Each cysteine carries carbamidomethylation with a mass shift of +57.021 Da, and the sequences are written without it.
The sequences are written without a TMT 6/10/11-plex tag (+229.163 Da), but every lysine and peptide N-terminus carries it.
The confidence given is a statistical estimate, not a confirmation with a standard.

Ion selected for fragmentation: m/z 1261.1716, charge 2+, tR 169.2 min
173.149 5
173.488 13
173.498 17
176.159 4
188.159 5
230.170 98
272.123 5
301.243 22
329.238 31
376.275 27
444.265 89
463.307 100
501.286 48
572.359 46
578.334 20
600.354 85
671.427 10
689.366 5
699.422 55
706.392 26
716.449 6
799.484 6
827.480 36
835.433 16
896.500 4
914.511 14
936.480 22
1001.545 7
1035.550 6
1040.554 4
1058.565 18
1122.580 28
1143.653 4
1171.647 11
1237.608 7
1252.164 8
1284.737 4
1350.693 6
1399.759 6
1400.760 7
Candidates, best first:
1) VDGVVQSSGILDSVTEQDSK (confidence 99%)
Modifications: only the fixed ones
Elemental formula: C101[13C]8H183N25[15N]2O40
Precursor mass error: -1.5 ppm
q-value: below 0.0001
Precursor neutral mass: 2520.329 Da
Stretches of unproven order: none
Explained peaks: [(230.170, "cleaved tag"), (272.123, "internal-DGV"), (301.243, "a1"), (329.238, "b1"), (376.275, "y1"), (444.265, "b2"), (463.307, "y2"), (501.286, "b3"), (572.359, "a4"), (578.334, "y3"), (600.354, "b4"), (671.427, "a5"), (689.366, "y4-NH3"), (699.422, "b5"), (706.392, "y4"), (799.484, "a6"), (827.480, "b6"), (835.433, "y5"), (896.500, "b7-H2O"), (914.511, "b7"), (936.480, "y6"), (1001.545, "b8"), (1035.550, "y7"), (1040.554, "b9-H2O"), (1058.565, "b9"), (1122.580, "y8"), (1143.653, "a10"), (1171.647, "b10"), (1237.608, "y9"), (1252.164, "precursor-H2O++"), (1284.737, "b11"), (1350.693, "y10"), (1399.759, "b12"), (1400.760, "b12 13C")]

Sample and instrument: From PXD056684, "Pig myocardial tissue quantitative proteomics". The sample was sourced from Sus scrofa domesticus. Experimental condition: strain: Large White; material: myocardial tissue. Digestion of the proteins employed trypsin. How were the spectra acquired? On Orbitrap Fusion, using HCD.